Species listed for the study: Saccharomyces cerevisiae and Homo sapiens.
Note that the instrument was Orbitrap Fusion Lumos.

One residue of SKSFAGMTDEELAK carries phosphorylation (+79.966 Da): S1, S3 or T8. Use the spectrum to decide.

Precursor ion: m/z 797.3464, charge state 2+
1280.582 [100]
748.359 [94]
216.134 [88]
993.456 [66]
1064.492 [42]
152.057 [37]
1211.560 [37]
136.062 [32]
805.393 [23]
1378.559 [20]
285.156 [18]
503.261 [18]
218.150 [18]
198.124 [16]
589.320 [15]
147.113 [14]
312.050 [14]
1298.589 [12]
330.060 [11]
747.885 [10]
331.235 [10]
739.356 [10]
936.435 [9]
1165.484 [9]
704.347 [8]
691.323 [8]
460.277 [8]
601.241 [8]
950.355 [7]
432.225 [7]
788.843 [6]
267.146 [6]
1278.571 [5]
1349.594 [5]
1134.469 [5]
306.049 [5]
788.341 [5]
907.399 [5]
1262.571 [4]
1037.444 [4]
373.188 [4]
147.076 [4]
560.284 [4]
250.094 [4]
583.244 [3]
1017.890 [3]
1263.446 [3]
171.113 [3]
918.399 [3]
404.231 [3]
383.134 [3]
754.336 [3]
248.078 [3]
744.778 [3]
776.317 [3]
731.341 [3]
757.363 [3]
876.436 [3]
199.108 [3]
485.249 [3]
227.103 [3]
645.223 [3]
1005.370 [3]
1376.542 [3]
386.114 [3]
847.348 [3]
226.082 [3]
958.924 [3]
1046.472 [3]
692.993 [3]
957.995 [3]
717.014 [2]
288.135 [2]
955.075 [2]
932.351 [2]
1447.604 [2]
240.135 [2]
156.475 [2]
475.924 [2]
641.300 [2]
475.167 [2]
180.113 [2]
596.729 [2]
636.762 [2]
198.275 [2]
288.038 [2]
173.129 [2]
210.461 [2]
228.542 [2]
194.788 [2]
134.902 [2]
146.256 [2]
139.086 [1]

With the modification on S3 there is a fit to b2+ at 216.134 and y12+ at 1378.559; with it on S1 there is not. y9+ at 993.456, y10+ at 1064.492 and y11+ at 1211.560 can be matched with the modification on S3, but not with it on T8. It sits on S3: SKS[+79.9663]FAGMTDEELAK.

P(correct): 0.90
Not ruled out: S[+79.9663]KSFAGMTDEELAK (confidence 0.10)
Fragment annotation under the best match: y1+ 147.113; b2-H2O+ 198.124; b2-NH3+ 199.108; b2+ 216.134; y2+ 218.150; b3-H3PO4+ 285.156; y3+ 331.235; b3+ 383.134; S[+79.9663]FA internal 386.114; b4-H3PO4+ 432.225; y4+ 460.277; TDEE internal 475.167; b5-H3PO4+ 503.261; b6-H3PO4+ 560.284; y5+ 589.320; b5+ 601.241; b7-H3PO4+ 691.323; y6+ 704.347; precursor-H3PO4++ 748.359; precursor-H2O++ 788.341; precursor-H2O++ isotope 788.843; y7+ 805.393; b9-H3PO4+ 907.399; y8+ 936.435; y9+ 993.456; b9+ 1005.370; y10+ 1064.492; b11-H3PO4+ 1165.484; y11+ 1211.560; b12-H3PO4+ 1278.571; y12-H3PO4+ 1280.582; b13-H3PO4+ 1349.594; b12+ 1376.542; y12+ 1378.559